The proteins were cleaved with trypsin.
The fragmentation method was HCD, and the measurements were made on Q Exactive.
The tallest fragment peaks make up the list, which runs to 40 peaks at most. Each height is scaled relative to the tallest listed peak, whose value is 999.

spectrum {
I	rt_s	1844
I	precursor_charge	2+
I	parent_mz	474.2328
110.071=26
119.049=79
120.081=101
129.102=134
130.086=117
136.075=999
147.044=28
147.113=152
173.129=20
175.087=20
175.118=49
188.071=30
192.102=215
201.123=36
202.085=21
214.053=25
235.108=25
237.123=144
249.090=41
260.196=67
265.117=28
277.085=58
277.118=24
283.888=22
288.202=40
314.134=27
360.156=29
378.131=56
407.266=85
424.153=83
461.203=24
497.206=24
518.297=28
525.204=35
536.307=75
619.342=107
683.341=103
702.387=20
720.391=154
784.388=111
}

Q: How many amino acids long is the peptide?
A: Its length is 7 residues.

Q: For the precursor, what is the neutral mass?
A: First m/z − 1.00728, then × 2: 946.451 Da.

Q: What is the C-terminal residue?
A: Residue: lysine (K).

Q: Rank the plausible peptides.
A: YTM(ox)EFLK
ID confidence: secure, 99%

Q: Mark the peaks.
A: 147.113: y1 +K; 260.196: y2 +L; 407.266: y3 +F; 536.307: y4 +E; 683.341: y5 +M(ox); 784.388: y6 +T; 265.117: b2 +YT; 129.102: y1-H2O; 130.086: y1-NH3; 518.297: y4-H2O; 619.342: y5-CH4SO; 720.391: y6-CH4SO; 237.123: a2; 249.090: internal TM(ox); 277.085: internal M(ox)E; 277.118: internal EF; 378.131: internal TM(ox)E; 424.153: internal M(ox)EF; 525.204: internal TM(ox)EF; 120.081: imm. F; 136.075: imm. Y